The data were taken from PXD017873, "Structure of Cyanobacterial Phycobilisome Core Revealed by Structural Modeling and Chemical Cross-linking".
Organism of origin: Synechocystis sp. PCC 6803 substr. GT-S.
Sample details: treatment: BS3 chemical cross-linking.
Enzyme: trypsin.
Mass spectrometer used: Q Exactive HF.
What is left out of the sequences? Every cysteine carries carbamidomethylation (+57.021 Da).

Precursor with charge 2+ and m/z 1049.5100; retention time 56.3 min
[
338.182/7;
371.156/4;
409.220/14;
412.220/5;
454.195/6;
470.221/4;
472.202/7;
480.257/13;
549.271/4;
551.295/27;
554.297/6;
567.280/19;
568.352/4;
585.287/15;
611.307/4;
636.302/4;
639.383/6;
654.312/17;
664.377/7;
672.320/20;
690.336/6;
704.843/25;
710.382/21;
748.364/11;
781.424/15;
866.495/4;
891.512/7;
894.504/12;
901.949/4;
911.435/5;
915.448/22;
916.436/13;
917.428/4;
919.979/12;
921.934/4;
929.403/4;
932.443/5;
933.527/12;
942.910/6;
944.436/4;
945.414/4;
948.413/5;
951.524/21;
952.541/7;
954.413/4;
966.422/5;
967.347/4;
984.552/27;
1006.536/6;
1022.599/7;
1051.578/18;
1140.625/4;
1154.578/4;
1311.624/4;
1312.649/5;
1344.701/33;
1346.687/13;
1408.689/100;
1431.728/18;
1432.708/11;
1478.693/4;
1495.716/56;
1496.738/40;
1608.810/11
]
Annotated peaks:
mz,ion
1408.689,y13
1495.716,y14
551.295,y5
704.843,y13++
672.320,b7-H2O
1431.728,y14-CH4SO
585.287,b6-H2O
409.220,y3
480.257,y4
748.364,y14++
1608.810,y15
472.202,b5-H2O
664.377,y6
891.512,y8
338.182,y2
1006.536,y9
690.336,b7
1311.624,y12
1478.693,y14-NH3
371.156,b4-H2O
Interpretation: TTEGTLSPSAM(ox)DNLIAAAYR
Match confidence: firm
Lower-ranked matches: none in contention
Formula: C88H144N24O33S
Precursor mass error: +0.3 ppm
Share of listed intensity explained: 45%
Source protein: Photosystem I-associated linker protein CpcL (cpcL, P74625)
Neutral mass: 2097.005 Da
Order not fixed by the main ion series: T1-T5, S9-M11, N13-L14, Y19-R20